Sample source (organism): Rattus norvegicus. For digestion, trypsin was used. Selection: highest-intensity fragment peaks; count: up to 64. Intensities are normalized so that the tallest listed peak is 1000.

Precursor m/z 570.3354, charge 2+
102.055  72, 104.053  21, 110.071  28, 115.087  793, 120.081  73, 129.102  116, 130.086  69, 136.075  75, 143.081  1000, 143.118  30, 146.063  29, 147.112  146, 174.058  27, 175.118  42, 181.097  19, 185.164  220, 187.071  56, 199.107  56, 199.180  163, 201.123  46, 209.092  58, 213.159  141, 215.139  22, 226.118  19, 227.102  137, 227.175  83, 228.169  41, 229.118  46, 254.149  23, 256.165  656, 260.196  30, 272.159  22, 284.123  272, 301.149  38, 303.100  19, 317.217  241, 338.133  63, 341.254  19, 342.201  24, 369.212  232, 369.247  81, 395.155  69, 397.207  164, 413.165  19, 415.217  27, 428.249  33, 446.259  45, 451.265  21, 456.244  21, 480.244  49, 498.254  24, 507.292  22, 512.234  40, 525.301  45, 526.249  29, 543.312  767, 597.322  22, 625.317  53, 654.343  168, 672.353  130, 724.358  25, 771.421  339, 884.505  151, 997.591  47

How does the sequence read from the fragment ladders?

The 2+ precursor at m/z 570.3354 corresponds to a neutral mass of 1138.656 Da.

y ladder (C-terminus first), start = water + proton (19.018):
y1 147.112: +128.094 = K
y2 260.196: +113.084 = L/I
y3 317.217: +57.021 = G
y4 446.259: +129.042 = E
y5 543.312: +97.053 = P
y6 672.353: +129.041 = E
y7 771.421: +99.068 = V
y8 884.505: +113.084 = L/I
y9 997.591: +113.086 = L/I
Subtract the last y ion from the whole peptide (MH+): 142.07 = maybe A + A

b series (read from the N-terminus; start 1.007, a proton):
b ion 143.081: +142.074 = maybe A + A
b ion 256.165: +113.084 = L/I
b ion 369.247: +113.082 = L/I

Together the steps give <142.074>LLVEPEGLK, with each open stretch written as its mass. L stands for leucine or isoleucine, which have the same mass.

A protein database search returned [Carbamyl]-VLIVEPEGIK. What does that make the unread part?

[Carbamyl]-V accounts for the 142.074 gap (calc. 142.074).
Whole peptide: calculated 1138.660 Da, measured 1138.656.

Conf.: fairly confident
Assignments: 102.055 -> imm E, 115.087 -> a1+, 129.102 -> y1-H2O+, 130.086 -> y1-NH3+, 143.081 -> b1+, 147.112 -> y1+, 185.164 -> IV-CO internal, 187.071 -> EG internal, 199.107 -> EP-CO internal, 199.180 -> LI-CO internal, 201.123 -> VE-CO internal, 209.092 -> EP-H2O internal, 213.159 -> IV internal, 227.102 -> EP internal, 227.175 -> LI internal, 228.169 -> a2+, 229.118 -> VE internal, 256.165 -> b2+, 260.196 -> y2+, 272.159 -> y5++, 284.123 -> PEG internal, 317.217 -> y3+, 341.254 -> a3+, 342.201 -> IVE internal, 369.247 -> b3+, 397.207 -> PEGI internal, 413.165 -> EPEG internal, 428.249 -> y4-H2O+, 446.259 -> y4+, 525.301 -> y5-H2O+, 543.312 -> y5+, 654.343 -> y6-H2O+, 672.353 -> y6+, 771.421 -> y7+, 884.505 -> y8+, 997.591 -> y9+